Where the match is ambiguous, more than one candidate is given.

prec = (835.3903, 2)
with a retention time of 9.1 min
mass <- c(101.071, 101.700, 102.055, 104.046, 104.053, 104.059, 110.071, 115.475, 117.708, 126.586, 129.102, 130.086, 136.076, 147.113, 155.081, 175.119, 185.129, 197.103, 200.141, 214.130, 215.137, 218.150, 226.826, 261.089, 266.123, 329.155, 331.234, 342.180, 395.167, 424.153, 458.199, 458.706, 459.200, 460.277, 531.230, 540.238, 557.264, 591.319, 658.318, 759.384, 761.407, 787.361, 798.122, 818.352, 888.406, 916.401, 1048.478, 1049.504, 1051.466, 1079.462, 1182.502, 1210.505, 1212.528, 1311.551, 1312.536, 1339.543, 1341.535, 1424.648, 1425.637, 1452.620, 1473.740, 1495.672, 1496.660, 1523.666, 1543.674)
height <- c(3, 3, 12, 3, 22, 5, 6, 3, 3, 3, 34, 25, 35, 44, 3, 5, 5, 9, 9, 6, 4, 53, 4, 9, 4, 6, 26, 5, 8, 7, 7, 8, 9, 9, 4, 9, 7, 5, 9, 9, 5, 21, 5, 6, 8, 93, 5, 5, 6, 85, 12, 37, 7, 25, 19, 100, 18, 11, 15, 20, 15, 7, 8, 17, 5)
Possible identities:
#1 GRDEVTEEYMELAK	0.99
Theoretical neutral mass: 1668.7665 Da; Backbone bonds with an ion: 12 of 13; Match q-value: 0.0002; Observed mass: 1668.766 Da
Assigned peaks:
102.055 Imm-E
104.053 Imm-M
129.102 y1-H2O
130.086 y1-NH3
136.076 Imm-Y
147.113 y1
185.129 int LA
197.103 b2-NH3
200.141 y2-H2O
214.130 b2
218.150 y2
261.089 int ME
329.155 b3
331.234 y3
424.153 int EYM
458.199 b4
458.706 b8²⁺
460.277 y4
531.230 b9-H2O²⁺
540.238 b9²⁺
557.264 b5
591.319 y5
658.318 b6
787.361 b7
888.406 a8
916.401 b8
1051.466 a9
1079.462 b9
1182.502 a10
1210.505 b10
1311.551 a11
1339.543 b11
1452.620 b12
1495.672 a13
1523.666 b13

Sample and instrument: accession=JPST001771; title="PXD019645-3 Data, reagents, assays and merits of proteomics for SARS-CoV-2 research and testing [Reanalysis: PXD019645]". The sample: material: cells. Protease used: trypsin. Acquisition was done on Orbitrap Fusion Lumos.